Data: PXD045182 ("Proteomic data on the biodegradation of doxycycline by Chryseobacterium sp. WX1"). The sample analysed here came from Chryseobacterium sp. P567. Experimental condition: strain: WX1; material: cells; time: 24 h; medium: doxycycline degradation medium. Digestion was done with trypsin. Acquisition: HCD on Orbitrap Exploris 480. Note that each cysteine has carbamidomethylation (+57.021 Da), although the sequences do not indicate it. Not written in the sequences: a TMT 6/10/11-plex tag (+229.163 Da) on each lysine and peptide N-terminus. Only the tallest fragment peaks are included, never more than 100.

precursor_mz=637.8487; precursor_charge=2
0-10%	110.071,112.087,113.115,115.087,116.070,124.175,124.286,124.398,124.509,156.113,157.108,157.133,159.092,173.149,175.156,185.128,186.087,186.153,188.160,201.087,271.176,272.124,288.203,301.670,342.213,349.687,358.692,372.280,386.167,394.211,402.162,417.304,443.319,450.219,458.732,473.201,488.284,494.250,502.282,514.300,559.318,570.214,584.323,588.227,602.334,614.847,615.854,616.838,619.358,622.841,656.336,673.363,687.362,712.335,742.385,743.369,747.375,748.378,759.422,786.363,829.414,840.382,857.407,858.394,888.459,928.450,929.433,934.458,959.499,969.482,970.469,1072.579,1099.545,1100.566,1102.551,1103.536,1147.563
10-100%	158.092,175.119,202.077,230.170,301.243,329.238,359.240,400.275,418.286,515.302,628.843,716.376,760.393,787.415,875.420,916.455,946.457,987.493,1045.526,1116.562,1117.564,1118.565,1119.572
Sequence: VAN[Deamidated]SNAEALR, 0.99
Modified residues: deamidation on N3 | Formula: C50[13C]4H92N15[15N]O19 | Backbone bonds with an ion: 9 of 9 | Observed mass: 1273.683 Da | Order taken from the database: none
Interpreted peaks:
760.393: y7
515.302: b3
230.170: intact tag
175.119: y1
946.457: y9
329.238: b1
875.420: y8
916.455: b7
987.493: b8
301.243: a1
359.240: y3
400.275: b2
716.376: b5
787.415: b6
628.843: p-H2O++
158.092: y1-NH3
271.176: y2-NH3
602.334: b4
888.459: a7
342.213: y3-NH3
858.394: y8-NH3
857.407: y8-H2O
559.318: y5
959.499: a8
759.422: a6
157.133: internal AL-CO
201.087: internal AE
185.128: internal AL
742.385: y7-H2O
112.087: imm. R-NH3
656.336: y6-NH3
288.203: y2
743.369: y7-NH3
488.284: y4
673.363: y6
372.280: a2
157.108: y1-H2O
928.450: y9-H2O
929.433: y9-NH3
584.323: b4-H2O
402.162: internal SNAE
969.482: b8-H2O
186.087: internal NA
272.124: internal AEA
386.167: internal NAEA
970.469: b8-NH3